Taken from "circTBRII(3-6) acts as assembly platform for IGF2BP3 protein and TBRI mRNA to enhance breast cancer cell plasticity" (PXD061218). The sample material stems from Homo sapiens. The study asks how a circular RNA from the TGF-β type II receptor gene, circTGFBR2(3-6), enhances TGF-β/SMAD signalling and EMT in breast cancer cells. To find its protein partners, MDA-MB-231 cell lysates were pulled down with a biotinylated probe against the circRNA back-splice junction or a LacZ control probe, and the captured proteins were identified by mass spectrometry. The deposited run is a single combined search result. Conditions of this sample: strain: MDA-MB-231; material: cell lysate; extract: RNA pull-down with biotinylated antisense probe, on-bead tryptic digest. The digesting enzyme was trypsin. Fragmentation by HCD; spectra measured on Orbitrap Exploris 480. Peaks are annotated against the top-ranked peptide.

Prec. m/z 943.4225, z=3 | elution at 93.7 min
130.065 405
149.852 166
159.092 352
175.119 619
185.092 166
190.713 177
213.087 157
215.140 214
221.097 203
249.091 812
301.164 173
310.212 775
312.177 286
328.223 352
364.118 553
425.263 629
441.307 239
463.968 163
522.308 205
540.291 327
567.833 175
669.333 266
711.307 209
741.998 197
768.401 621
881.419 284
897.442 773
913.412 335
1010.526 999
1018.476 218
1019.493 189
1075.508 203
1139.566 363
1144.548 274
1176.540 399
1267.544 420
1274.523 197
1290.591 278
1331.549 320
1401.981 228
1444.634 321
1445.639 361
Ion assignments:
1010.526  y8
249.091  b2
897.442  y7
425.263  y3
768.401  y6
175.119  y1
364.118  b3
1176.540  y19 2+
1139.566  y9
159.092  W immonium
913.412  y14 2+
540.291  y4
312.177  y2
881.419  y14-CH4SO 2+
1290.591  y21 2+
669.333  y5
1018.476  y16 2+
1075.508  y17 2+
221.097  a2
185.092  b2-CH4SO
Putative IDs:
1) M[Oxidation]TDLSDNPIHESM[Oxidation]WELEVEDLHR, very high
Mods: oxidation on M1 and oxidation on M13
Elemental formula: C119H182N32O44S2
Calculated mass: 2827.2429 Da
Precursor error: +1.0 ppm
Bonds covered: 15 of 22
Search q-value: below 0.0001
Protein: RecQ-mediated genome instability protein 2 (RMI2, Q96E14)